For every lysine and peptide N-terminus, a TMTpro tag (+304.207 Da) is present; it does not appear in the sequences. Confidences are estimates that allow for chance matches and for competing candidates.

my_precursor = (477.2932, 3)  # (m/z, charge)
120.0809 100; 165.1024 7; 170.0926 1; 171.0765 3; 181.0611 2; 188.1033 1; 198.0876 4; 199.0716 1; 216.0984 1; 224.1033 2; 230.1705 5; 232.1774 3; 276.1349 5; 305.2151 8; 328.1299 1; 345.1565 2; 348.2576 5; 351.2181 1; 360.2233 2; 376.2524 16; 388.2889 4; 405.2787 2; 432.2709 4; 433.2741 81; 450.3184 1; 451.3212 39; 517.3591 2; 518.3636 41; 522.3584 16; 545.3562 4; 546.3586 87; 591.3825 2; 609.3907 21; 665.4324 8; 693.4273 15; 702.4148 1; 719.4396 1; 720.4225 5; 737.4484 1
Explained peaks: 120.0809 immonium F | 188.1033 internal-QS-CO | 198.0876 internal-QS-H2O | 216.0984 internal-QS | 276.1349 internal-FQ | 305.2151 whole tag | 348.2576 a1 | 360.2233 y4-H2O^2 | 376.2524 b1 | 405.2787 a2 | 433.2741 b2 | 451.3212 y1 | 518.3636 a3 | 522.3584 y2 | 546.3586 b3 | 591.3825 y3-H2O | 609.3907 y3 | 665.4324 a4 | 693.4273 b4 | 719.4396 y4-H2O | 720.4225 y4-NH3 | 737.4484 y4
Interpretation: AGIFQSAK
Probability: 99%
PTMs: only the fixed ones
Intensity explained: 91%
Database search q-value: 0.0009
Protein: Cytochrome c oxidase subunit 6C (Cox6c, Q9CPQ1)
Location: 69-76
Protein's organism: Mus musculus

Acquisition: Species: Mus musculus. The sample: strain: Ts65Dn x B6C3F1 offspring; material: cerebral cortex synaptic fraction; extract: Triton-insoluble synaptic fraction. The proteins had been digested by trypsin. The mass spectrometer used for acquisition was Orbitrap Fusion.